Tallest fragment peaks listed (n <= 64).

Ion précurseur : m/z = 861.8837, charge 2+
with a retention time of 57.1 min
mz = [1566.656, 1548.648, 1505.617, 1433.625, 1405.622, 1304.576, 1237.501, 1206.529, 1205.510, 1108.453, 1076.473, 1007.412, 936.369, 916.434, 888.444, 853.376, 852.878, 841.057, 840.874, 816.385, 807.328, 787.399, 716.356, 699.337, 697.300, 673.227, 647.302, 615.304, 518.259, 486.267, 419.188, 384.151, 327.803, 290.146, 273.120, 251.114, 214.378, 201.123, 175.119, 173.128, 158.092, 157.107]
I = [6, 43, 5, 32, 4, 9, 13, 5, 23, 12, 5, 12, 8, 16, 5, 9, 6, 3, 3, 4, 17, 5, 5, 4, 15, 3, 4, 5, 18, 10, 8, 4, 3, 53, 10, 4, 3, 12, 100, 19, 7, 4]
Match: SLERETAEC(+57.02)EVEDR
Est. probability: 99%
Alternatives: n/a
Molecular formula: C67H111N21O30S
Calculated mass: 1721.7526 Da
Precursor error: +0.1 ppm
Cleavages seen: 12 of 13
Observed mass: 1721.753 Da
Order taken from the database: S1-L2
Interpreted peaks: {"y1-H2O": 157.11, "y1-NH3": 158.09, "a2": 173.13, "y1": 175.12, "b2": 201.12, "y2-NH3": 273.12, "y2": 290.15, "y3": 419.19, "b4": 486.27, "y4": 518.26, "b5": 615.30, "y5": 647.30, "y11^2+": 697.30, "b6-NH3": 699.34, "b6": 716.36, "b7": 787.40, "y6": 807.33, "p-H2O^2+": 852.88, "p-NH3^2+": 853.38, "a8": 888.44, "b8": 916.43, "y7": 936.37, "y8": 1007.41, "b9": 1076.47, "y9": 1108.45, "b10": 1205.51, "y10": 1237.50, "b11": 1304.58, "a12": 1405.62, "b12": 1433.63, "y12-NH3": 1505.62, "b13": 1548.65}

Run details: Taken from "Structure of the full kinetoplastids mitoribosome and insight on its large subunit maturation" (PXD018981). Species listed for the study: Leishmania tarentolae and Trypanosoma cruzi cruzi. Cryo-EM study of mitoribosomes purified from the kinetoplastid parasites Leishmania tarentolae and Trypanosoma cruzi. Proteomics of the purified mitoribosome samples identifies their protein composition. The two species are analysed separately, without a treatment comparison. Digestion was done with trypsin. Instrument: Q Exactive, HCD.